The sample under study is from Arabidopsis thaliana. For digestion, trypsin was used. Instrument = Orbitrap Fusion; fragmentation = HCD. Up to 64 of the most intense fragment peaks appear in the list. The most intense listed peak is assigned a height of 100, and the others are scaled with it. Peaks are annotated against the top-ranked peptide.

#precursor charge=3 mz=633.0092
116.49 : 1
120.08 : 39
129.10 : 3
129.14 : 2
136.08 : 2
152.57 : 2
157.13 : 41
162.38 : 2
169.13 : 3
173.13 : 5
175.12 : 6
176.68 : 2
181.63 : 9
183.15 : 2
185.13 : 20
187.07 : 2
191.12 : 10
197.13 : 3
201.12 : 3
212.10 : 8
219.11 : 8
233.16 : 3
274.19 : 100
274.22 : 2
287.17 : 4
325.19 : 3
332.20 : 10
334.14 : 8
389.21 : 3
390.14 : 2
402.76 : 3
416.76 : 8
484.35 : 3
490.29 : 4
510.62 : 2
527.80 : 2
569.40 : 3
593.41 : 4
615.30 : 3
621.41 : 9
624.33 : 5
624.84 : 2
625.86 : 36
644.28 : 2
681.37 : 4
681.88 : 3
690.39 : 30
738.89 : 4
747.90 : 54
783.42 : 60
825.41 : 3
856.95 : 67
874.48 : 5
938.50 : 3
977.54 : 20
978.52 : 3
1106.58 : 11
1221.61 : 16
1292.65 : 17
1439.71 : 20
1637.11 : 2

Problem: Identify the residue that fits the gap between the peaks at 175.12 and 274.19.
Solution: Subtraction gives 99.07, which matches the residue mass of valine (V) (99.07).

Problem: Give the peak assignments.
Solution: y1 +R = 175.12; y2 +V = 274.19; y3 +D = 389.21; y9++ = 527.80; y11++ +PV = 625.86; y13++ +DE = 747.90; y14++ +A = 783.42; y15++ +F = 856.95; b2 +AL = 185.13; b3 +F = 332.20; b13++ = 690.39; y8-NH3 = 938.50; y13-H2O++ = 738.89; b8-H2O = 825.41; a2 = 157.13; int(PV-CO) = 169.13; int(AD) = 187.07; int(FA-CO) = 191.12; int(PV) = 197.13; int(FA) = 219.11; int(FAD) = 334.14; imm F = 120.08

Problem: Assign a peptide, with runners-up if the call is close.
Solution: ALFADEPVVIARPEDVR - high

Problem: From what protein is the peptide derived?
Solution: Derlin-2.1 (DER2.1, Q8VZ96), residues 216 to 232; number of other genes with the same peptide: 1.

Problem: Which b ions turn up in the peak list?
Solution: b2, b3 and b13.

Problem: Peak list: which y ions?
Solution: y1, y2, y3, y9, y11, y13, y14 and y15.